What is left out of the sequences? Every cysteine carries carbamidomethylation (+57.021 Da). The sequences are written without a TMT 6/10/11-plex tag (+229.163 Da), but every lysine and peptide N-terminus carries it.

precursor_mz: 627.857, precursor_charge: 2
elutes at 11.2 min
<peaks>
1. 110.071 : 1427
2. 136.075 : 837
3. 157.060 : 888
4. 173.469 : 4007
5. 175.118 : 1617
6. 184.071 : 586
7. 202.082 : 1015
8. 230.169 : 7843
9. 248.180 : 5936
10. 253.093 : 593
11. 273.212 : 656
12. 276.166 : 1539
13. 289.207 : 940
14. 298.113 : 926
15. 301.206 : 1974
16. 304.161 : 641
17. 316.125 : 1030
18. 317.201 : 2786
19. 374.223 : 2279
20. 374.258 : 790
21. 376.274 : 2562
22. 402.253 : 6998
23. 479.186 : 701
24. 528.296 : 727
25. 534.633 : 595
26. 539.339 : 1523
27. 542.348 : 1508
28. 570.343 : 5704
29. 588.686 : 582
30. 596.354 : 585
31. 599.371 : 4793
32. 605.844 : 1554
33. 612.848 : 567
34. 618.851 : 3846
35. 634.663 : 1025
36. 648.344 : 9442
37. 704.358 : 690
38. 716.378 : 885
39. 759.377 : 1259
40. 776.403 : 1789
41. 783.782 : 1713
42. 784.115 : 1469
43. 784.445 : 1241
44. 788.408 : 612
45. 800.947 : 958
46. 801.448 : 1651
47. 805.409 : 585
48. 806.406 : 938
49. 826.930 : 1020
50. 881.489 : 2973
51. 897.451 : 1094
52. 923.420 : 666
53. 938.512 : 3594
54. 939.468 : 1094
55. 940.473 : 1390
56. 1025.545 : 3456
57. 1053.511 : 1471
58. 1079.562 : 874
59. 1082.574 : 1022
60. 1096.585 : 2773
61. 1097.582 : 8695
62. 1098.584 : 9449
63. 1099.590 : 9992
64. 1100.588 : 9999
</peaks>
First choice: SGPGTSYK
Match probability: 0.99
Formula: C50[13C]8H93N11[15N]2O17
Monoisotopic mass: 1253.7021 Da
Bonds covered: 6 of 7
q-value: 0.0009
Protein's organism: Chaetomium thermophilum
Fragment matches: {"intact tag": 230.17, "parent-H2O^2+": 618.85, "y_7": 938.51, "y_6": 881.49, "b_1": 317.20, "y_1": 376.27, "b_2": 374.22, "y_2": 539.34, "y_5": 784.45, "a_1": 289.21, "b_6": 716.38, "immonium Y": 136.08, "b_4": 528.30}

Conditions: Organism(s): Thermochaetoides thermophila. Conditions of this sample: strain: CGMCC 3.17990; material: mycelium; medium: CCM medium; time: 3 days growth; temperature: 30, 50 and 55 °C mixed in one TMT set; fraction: 11. Protease for the digest: trypsin. Precursors were fragmented using HCD; instrument: Q Exactive Plus.